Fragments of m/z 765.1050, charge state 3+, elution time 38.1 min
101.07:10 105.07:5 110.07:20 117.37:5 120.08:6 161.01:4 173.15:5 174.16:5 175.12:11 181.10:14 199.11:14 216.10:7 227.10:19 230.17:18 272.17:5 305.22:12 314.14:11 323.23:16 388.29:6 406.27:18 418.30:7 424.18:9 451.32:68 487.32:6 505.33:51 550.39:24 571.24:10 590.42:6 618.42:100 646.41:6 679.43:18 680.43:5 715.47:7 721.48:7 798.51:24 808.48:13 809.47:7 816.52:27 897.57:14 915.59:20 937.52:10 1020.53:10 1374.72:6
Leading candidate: [TMTpro]-TVLPTVPESQEEEVK[TMTpro]
Assignment confidence: 0.90
Not ruled out: none close
Elemental formula: C89[13C]14H171N19[15N]4O34; Cleavages seen: 11 of 14
Explained peaks: 451.32 y1, 550.39 y2, 679.43 y3, 808.48 y4, 937.52 y5, 406.27 b1, 505.33 b2, 618.42 b3, 715.47 b4, 816.52 b5, 915.59 b6, 487.32 b2-H2O, 798.51 b5-H2O, 897.57 b6-H2O, 590.42 a3, 181.10 int PT-H2O, 199.11 int PT, 216.10 int SQ, 227.10 int PE, 314.14 int PES, 571.24 int PESQE, 101.07 immonium Q, 305.22 tag ion

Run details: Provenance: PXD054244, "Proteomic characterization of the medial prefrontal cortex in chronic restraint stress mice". Sample from Mus musculus. The sample: material: medial prefrontal cortex. Protein digestion was performed with trypsin. Acquisition instrument: Orbitrap Fusion Lumos.